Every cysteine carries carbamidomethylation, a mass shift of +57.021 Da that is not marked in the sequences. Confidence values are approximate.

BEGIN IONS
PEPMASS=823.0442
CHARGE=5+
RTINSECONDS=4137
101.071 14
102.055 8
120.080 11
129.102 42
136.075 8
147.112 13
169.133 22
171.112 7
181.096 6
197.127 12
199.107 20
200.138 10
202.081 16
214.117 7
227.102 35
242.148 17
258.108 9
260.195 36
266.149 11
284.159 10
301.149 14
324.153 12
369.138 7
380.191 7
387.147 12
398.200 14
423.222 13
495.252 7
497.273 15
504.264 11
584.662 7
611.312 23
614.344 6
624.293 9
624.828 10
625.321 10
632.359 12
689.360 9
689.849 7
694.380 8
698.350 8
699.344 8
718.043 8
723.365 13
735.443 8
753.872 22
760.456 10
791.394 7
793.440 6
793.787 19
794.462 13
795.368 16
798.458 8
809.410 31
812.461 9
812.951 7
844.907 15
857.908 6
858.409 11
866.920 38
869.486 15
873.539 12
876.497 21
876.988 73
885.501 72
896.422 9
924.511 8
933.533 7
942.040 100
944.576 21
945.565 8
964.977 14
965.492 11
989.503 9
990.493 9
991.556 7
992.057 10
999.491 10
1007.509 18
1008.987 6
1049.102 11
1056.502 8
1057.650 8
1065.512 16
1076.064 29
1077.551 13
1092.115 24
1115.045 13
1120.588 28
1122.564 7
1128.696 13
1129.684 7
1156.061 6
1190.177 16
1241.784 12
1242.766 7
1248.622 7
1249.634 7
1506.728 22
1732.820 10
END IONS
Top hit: AKGPEQPTPTIQEEPEPVSNVLQGDDILALAIKKEDLK [very strong]
PTMs: none
Elemental formula: C181H300N46O62
Error: +2.7 ppm
Share of listed intensity explained: 79%
Measured neutral mass: 4110.185 Da
Labelled peaks: y1 = 147.112; y2 = 260.195; y4 = 504.264; y5 = 632.359; y6 = 760.456; y7 = 873.539; y8 = 944.576; y9 = 1057.650; y10 = 1128.696; y11 = 1241.784; y13++ = 735.443; y16++ = 885.501; y17++ = 942.040; y20++ = 1092.115; y22++ = 1190.177; y22+++ = 793.787; b2 = 200.138; b6 = 611.312; b8 = 809.410; b10 = 1007.509; b11 = 1120.588; b12++ = 624.828; b13++ = 689.360; b14 = 1506.728; b14++ = 753.872; b16 = 1732.820; b16++ = 866.920; b18++ = 964.977; b20++ = 1065.512; b21++ = 1115.045; y1-H2O = 129.102; y5-H2O = 614.344; y15-H2O++ = 812.461; y15-NH3++ = 812.951; y16-H2O++ = 876.497; y16-NH3++ = 876.988; y17-NH3++ = 933.533; b3-H2O++ = 120.080; b8-H2O = 791.394; b10-H2O = 989.503; b10-NH3 = 990.493; b10-H2O++ = 495.252; b16-H2O++ = 857.908; b16-NH3++ = 858.409; b19-H2O++ = 999.491; b20-H2O++ = 1056.502; int(PV-CO) = 169.133; int(PT-CO) = 171.112; int(PT-H2O) = 181.096; int(PV) = 197.127; int(PT) = 199.107; int(SN) = 202.081; int(NV) = 214.117; int(PE) = 227.102; int(IQ) = 242.148; int(EQ) = 258.108; int(PVS-H2O) = 266.149; int(PVS) = 284.159; int(VSN) = 301.149; int(PEP) = 324.153; int(QEE-H2O) = 369.138; int(QEE) = 387.147; int(PVSN) = 398.200; int(PEPV) = 423.222; int(PVSNV) = 497.273; int(PEPVSN) = 624.293; Q immonium = 101.071; E immonium = 102.055

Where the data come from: Species of origin: Homo sapiens. Sample conditions: material: ejaculated spermatozoa. Digestion enzyme: trypsin. The spectra were recorded with HCD fragmentation.